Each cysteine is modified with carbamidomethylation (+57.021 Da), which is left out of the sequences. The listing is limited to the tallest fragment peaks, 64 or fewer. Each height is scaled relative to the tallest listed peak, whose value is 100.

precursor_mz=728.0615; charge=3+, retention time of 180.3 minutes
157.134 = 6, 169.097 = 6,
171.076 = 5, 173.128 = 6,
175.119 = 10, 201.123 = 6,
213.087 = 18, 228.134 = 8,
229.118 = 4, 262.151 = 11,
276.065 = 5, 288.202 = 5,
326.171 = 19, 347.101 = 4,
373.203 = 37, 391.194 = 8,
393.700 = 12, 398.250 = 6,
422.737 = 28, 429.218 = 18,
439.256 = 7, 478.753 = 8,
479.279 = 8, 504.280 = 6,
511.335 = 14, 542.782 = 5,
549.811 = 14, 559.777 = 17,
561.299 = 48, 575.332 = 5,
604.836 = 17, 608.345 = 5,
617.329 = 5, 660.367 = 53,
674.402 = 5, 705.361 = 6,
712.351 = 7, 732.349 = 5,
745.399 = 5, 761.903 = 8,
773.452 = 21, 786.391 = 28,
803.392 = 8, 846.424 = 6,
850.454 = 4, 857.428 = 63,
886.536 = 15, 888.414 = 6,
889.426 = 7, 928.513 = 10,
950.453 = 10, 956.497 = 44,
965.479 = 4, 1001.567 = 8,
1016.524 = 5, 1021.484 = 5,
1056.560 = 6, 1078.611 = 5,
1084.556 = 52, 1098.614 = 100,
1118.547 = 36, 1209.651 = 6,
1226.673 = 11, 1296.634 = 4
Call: RLGAICDAVQPDLIVGIESR (secure)
PTMs: only the fixed ones
Formula: C93H160N28O30S
Theoretical neutral mass: 2181.1576 Da
Mass error: +2.3 ppm
Share of listed intensity explained: 72%
Bonds covered: 15 of 19
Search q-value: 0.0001
Observed mass: 2181.163 Da
Fragment annotation:
  175.119 y1
  262.151 y2
  391.194 y3
  504.280 y4
  561.299 y5
  660.367 y6
  773.452 y7
  886.536 y8
  1001.567 y9
  1098.614 y10
  549.811 y10++
  1226.673 y11
  398.250 b4
  511.335 b5
  786.391 b7
  393.700 b7++
  857.428 b8
  429.218 b8++
  956.497 b9
  478.753 b9++
  1084.556 b10
  542.782 b10++
  1296.634 b12
  705.361 b13++
  761.903 b14++
  1209.651 y11-NH3
  604.836 y11-H2O++
  1056.560 a10
  201.123 internal DL-CO
  213.087 internal PD
  228.134 internal VQ
  229.118 internal DL
  276.065 internal CD
  326.171 internal PDL
  347.101 internal CDA
  439.256 internal PDLI

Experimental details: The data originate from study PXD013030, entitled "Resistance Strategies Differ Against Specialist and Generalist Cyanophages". Sample conditions: organism: Synechococcus; treatment: cyanophage infection. Protease: trypsin. The instrument in this experiment was Q Exactive; ions were fragmented by HCD.